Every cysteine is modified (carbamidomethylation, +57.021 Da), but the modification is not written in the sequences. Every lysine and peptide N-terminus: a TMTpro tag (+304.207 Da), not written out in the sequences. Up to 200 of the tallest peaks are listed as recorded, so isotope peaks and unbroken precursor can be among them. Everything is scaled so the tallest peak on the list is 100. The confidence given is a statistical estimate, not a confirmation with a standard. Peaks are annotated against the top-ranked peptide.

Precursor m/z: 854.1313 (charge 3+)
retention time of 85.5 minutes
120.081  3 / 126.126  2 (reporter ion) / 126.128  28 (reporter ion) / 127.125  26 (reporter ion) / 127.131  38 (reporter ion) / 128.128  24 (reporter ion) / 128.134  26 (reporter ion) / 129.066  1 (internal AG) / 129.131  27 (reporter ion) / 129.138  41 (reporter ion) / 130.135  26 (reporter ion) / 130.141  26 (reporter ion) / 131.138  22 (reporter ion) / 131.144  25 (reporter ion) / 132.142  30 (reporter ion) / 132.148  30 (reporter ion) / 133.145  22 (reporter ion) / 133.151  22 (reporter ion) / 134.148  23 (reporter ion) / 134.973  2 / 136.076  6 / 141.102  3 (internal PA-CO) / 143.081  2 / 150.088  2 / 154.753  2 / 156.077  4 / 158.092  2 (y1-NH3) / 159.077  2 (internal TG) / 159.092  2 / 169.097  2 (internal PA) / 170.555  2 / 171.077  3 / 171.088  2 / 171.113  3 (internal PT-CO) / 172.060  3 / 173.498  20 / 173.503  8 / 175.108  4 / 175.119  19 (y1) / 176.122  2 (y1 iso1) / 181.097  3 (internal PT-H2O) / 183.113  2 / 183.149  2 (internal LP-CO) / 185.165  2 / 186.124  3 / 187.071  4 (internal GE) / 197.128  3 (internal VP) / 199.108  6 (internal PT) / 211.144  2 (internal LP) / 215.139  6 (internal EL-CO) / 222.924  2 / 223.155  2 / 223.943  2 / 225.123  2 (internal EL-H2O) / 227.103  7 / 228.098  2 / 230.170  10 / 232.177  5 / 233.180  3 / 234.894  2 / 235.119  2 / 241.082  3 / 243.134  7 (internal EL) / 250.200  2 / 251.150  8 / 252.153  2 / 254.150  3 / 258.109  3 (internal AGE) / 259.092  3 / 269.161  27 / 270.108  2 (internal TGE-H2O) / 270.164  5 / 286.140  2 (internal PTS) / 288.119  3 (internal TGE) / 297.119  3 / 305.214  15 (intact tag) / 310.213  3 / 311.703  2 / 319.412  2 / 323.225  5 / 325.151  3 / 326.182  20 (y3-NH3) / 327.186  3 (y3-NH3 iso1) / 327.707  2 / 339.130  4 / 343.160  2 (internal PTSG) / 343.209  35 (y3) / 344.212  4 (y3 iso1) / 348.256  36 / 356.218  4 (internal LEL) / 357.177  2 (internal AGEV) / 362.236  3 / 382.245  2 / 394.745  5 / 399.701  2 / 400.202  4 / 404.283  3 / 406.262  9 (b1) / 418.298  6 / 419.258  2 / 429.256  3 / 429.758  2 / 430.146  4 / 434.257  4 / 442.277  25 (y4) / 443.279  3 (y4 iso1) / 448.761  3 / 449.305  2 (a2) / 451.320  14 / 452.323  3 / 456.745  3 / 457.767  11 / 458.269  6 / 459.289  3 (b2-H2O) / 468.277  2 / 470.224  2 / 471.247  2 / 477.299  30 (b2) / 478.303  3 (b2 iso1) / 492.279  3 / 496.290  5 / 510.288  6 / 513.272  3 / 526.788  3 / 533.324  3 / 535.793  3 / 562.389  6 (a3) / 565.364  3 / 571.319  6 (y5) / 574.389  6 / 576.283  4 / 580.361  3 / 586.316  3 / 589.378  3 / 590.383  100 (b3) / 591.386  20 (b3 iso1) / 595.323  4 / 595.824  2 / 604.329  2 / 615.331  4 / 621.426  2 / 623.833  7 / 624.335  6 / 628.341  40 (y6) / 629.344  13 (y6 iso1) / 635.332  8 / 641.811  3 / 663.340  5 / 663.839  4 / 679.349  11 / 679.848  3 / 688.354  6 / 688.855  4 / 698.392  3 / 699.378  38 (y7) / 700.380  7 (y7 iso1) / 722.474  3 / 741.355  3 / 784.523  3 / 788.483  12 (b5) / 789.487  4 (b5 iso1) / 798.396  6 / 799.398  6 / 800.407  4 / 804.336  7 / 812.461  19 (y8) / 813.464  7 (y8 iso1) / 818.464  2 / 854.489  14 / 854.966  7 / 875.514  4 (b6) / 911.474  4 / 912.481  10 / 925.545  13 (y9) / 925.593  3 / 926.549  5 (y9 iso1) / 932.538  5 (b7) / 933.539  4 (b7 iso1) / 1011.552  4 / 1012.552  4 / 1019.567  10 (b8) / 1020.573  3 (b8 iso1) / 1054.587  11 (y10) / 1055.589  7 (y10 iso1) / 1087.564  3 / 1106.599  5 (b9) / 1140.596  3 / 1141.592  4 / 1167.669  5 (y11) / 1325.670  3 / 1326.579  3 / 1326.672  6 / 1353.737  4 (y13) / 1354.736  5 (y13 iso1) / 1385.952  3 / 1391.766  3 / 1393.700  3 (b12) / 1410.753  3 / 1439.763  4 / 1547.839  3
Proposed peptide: TALPTSGSSTGELELLAGEVPAR, 0.99
Elemental formula: C104[13C]7H187N27[15N]2O39; Monoisotopic mass: 2559.3717 Da; Mass error: +0.2 ppm; From protein: Epsin-1 (Epn1, O88339); Precursor neutral mass: 2559.372 Da

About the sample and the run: The sample was prepared from Rattus norvegicus. Experimental condition: material: whole brain. Peptides were generated by digestion with trypsin. The spectra come from Orbitrap Fusion, and fragmentation was by HCD.